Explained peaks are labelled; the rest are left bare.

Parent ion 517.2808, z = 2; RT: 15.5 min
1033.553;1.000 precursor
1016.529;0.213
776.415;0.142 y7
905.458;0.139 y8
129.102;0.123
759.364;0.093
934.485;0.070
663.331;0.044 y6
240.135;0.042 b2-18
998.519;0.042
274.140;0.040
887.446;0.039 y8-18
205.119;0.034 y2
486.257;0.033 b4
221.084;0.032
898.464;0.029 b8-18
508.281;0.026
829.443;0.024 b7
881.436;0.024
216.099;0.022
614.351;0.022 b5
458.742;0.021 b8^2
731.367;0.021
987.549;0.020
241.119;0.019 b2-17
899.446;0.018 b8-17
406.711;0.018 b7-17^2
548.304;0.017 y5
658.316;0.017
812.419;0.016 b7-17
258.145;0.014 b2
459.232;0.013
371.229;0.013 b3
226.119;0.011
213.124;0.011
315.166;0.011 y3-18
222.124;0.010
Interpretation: KELDKSQSV
Conf.: 99%
Theoretical neutral mass: 1032.5451 Da; Intensity explained: 68%; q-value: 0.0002; Source protein: Transmembrane protein 214 (TMEM214, Q6NUQ4); Taxon: Homo sapiens; Stretches of unproven order: S6-Q7

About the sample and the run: The sample under study is from Homo sapiens. Experimental condition: material: primary tumor tissue (large intestine); clinical group: mucinous adenocarcinoma; extract: HLA class I peptides (W6/32 immunoprecipitation). Protease digestion: not performed. Spectrometer: Orbitrap Ascend.